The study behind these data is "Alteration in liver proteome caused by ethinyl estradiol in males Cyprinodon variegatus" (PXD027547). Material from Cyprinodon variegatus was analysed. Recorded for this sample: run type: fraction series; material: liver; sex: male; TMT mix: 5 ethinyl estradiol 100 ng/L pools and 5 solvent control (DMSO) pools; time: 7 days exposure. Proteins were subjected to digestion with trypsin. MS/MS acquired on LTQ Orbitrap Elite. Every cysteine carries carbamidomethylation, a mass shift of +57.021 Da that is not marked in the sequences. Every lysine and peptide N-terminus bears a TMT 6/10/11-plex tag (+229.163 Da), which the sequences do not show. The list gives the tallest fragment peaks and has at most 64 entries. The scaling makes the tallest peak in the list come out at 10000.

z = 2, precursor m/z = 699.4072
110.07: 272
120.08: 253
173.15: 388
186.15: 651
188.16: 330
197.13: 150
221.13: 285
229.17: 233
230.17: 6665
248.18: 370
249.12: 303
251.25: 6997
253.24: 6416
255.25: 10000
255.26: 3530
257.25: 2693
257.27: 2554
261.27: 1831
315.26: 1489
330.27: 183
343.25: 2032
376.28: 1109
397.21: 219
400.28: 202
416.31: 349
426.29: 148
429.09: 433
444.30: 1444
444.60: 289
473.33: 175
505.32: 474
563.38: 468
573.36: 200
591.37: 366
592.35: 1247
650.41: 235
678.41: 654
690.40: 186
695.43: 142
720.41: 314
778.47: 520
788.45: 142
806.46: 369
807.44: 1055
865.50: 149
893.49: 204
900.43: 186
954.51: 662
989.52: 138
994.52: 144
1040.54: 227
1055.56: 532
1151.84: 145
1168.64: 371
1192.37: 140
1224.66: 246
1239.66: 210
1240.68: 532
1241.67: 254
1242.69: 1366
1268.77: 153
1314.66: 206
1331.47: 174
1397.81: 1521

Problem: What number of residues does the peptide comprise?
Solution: It contains 8 residues.

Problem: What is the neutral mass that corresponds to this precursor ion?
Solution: 1396.800 Da, where the mass equals 2 times (m/z − 1.00728).

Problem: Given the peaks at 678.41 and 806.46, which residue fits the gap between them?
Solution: The difference is 128.05, which corresponds to glutamine (Q), residue mass 128.06.

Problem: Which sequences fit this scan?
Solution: {"LTFSQSEK": "99%"}

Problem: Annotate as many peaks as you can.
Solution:
- imm F, 120.08
- intact tag, 230.17
- a1, 315.26
- b1, 343.25
- y1, 376.28
- a2, 416.31
- b2-H2O, 426.29
- b2, 444.30
- y2, 505.32
- a3, 563.38
- b3-H2O, 573.36
- b3, 591.37
- y3, 592.35
- a4, 650.41
- b4, 678.41
- prec-H2O(2+), 690.40
- y4, 720.41
- a5, 778.47
- b5-H2O, 788.45
- b5, 806.46
- y5, 807.44
- a6, 865.50
- b6, 893.49
- y6, 954.51
- y7, 1055.56
- prec, 1397.81